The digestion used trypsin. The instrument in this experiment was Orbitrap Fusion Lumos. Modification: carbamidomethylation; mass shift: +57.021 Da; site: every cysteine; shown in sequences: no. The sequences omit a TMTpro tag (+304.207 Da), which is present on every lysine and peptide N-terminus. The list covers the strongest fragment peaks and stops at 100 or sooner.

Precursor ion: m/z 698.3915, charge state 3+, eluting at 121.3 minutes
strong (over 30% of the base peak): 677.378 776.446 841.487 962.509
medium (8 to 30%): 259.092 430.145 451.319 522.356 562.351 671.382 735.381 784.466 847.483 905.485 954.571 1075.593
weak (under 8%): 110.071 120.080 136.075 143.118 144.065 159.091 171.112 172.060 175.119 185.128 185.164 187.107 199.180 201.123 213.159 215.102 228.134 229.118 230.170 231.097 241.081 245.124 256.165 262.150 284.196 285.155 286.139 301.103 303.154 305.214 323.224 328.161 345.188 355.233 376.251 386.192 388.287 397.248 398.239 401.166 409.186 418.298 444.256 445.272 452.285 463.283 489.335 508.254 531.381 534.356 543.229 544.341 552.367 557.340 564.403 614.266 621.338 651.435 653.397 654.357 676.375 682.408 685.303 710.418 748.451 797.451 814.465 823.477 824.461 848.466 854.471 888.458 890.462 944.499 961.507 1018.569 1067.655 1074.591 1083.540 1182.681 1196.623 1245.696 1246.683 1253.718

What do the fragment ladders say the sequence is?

Precursor neutral mass is 2092.153 Da (m/z 698.3915, charge state 3+).

Start at 19.018 (water plus a proton) and follow the y series from the C-terminus:
y1 175.119: +156.101 = R
y2 262.150: +87.031 = S
y3 409.186: +147.036 = M(+15.99)
y4 508.254: +99.068 = V
y5 621.338: +113.084 = L/I
y6 735.381: +114.043 = N
y7 848.466: +113.085 = L/I
y8 905.485: +57.019 = G
y9 1018.569: +113.084 = L/I
y11 1246.683: +228.114 = perhaps D + L/I, or E + V (order unknown)
Spacing between the final y ion and MH+: 846.48 = a gap, not read here

b ladder, starting at 1.007 for a proton, read from the N-terminus:
b1 376.251: +375.244 = A with the terminal +304.21
b2 463.283: +87.032 = S
b3 562.351: +99.068 = V
b4 677.378: +115.027 = D
b5 776.446: +99.068 = V
b6 847.483: +71.037 = A
b7 962.509: +115.026 = D
b8 1075.593: +113.084 = L/I
b10 1245.696: +170.103 = perhaps A + V, or G + L/I (order unknown)

Sequence matched: ASVDVADLIGLNLVM(+15.99)SR (theoretical mass 2092.152 Da). The mass differences alone cannot distinguish L from I.

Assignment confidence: 99%
Fragment assignments:
175.119	y1
262.150	y2
409.186	y3
508.254	y4
621.338	y5
735.381	y6
848.466	y7
905.485	y8
1018.569	y9
1246.683	y11
376.251	b1
463.283	b2
562.351	b3
677.378	b4
776.446	b5
847.483	b6
962.509	b7
1075.593	b8
1245.696	b10
245.124	y2-NH3
345.188	y3-CH4SO
444.256	y4-CH4SO
557.340	y5-CH4SO
671.382	y6-CH4SO
784.466	y7-CH4SO
841.487	y8-CH4SO
888.458	y8-NH3
954.571	y9-CH4SO
1067.655	y10-CH4SO
1182.681	y11-CH4SO
1253.718	y12-CH4SO
445.272	b2-H2O
544.341	b3-H2O
944.499	b7-H2O
534.356	a3
748.451	a5
143.118	int. VA-CO
171.112	int. VA
185.164	int. LV-CO
187.107	int. SV
201.123	int. DL-CO
213.159	int. LV
215.102	int. VD
228.134	int. LN
229.118	int. DL
284.196	int. LIG
285.155	int. GLN
286.139	int. DVA
398.239	int. IGLN
401.166	int. DVAD
305.214	whole tag